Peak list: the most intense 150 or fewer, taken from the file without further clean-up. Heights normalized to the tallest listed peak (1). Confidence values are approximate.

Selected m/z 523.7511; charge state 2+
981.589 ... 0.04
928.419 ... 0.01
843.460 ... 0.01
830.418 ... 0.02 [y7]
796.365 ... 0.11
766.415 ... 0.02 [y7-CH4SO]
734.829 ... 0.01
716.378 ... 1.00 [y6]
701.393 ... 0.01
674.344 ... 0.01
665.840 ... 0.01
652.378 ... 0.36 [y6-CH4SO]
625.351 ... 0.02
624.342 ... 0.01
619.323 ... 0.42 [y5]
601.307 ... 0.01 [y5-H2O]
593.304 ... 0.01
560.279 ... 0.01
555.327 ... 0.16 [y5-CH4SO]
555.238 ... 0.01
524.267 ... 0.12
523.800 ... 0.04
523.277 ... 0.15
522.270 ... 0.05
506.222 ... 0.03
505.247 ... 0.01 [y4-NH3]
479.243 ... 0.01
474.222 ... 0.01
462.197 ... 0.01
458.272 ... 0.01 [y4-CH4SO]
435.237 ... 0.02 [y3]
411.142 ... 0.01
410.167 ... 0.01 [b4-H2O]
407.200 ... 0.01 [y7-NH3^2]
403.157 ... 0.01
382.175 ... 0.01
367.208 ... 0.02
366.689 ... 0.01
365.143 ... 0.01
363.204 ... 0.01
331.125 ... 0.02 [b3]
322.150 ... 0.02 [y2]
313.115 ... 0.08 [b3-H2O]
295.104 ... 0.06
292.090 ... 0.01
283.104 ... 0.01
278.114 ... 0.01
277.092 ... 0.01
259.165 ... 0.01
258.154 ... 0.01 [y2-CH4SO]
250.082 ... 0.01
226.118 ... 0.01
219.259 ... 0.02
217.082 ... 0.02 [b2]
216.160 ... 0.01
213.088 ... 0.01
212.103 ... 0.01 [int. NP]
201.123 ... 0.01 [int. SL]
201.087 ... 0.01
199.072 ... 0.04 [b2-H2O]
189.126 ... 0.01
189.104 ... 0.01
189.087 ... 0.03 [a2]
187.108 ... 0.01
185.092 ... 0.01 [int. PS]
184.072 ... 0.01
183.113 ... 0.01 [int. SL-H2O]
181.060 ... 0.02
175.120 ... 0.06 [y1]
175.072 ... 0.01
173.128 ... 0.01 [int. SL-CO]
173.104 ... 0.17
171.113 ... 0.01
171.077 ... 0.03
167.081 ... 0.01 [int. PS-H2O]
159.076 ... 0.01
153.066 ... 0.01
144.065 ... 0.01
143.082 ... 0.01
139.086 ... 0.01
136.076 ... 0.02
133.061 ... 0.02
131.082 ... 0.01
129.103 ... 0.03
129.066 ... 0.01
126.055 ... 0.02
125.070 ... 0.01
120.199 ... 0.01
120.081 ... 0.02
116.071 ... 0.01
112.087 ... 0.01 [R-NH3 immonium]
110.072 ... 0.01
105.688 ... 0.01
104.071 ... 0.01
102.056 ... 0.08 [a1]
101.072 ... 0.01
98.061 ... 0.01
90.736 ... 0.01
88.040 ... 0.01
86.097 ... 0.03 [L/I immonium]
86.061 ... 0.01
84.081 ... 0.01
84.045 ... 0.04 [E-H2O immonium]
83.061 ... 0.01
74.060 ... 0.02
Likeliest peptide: ESNPPSLM(+15.99)R
Est. probability: 99%
Modified residues: oxidation on M8; Elemental formula: C42H71N13O16S; Calculated mass: 1045.4862 Da; Precursor mass error: +1.3 ppm; Explained intensity: 65%; Bonds covered: 6 of 8; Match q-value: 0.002; From protein: Tetratricopeptide repeat protein 14 (TTC14, Q96N46)

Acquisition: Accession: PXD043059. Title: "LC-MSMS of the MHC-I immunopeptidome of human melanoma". Sampled organism(s): Homo sapiens. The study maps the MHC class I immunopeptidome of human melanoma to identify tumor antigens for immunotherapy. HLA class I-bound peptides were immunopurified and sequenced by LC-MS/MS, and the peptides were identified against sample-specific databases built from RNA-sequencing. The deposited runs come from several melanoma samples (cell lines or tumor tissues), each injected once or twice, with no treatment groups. Conditions of this sample: extract: MHC class I immunoprecipitated peptides. The peptides went into the measurement without being digested by a protease. Acquisition instrument: orbitrap.